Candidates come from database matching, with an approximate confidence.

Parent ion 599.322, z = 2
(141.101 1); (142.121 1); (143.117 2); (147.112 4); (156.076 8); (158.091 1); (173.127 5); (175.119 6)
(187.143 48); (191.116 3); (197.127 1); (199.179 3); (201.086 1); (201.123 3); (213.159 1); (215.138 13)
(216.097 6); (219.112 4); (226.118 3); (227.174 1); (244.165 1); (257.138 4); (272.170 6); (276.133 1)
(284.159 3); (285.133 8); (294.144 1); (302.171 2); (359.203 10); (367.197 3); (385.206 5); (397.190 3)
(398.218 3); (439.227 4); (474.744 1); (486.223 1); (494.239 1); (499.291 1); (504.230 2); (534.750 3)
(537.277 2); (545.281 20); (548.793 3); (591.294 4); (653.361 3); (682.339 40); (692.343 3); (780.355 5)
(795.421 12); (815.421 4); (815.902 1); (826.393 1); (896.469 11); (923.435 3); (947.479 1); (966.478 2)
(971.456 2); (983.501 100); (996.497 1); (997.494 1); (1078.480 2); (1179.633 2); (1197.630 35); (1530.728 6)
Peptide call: TISTLHWSPR (confidence 99%)
PTMs: none | Calculated monoisotopic mass: 1196.6302 Da | Explained intensity: 75% | Bond coverage: 9 of 9 | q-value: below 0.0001 | Taxon: Homo sapiens | Neutral mass: 1196.629 Da | Peptide ends: one end was not made by the enzyme | Order not shown by the fragments: none
Peak labels: 983.501: y8, 187.143: a2, 682.339: y5, 1197.630: precursor, 545.281: y4, 215.138: b2, 795.421: y6, 896.469: y7, 359.203: y3, 272.170: y2, 175.119: y1, 173.127: int IS-CO, 385.206: b4-H2O, 439.227: int STLH, 398.218: y6++, 284.159: b3-H2O, 653.361: b6, 548.793: y9++, 201.123: int IS, 966.478: y8-NH3, 302.171: b3, 158.091: y1-NH3, 197.127: b2-H2O

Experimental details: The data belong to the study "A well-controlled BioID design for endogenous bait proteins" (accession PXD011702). Sample from Homo sapiens. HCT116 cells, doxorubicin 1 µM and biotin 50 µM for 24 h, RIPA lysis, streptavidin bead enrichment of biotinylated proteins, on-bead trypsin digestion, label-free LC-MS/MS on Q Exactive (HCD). Protease for the digest: trypsin. The measurements were made on Q Exactive. Processing: isotope clusters collapsed and converted to charge 1; other peaks left as measured.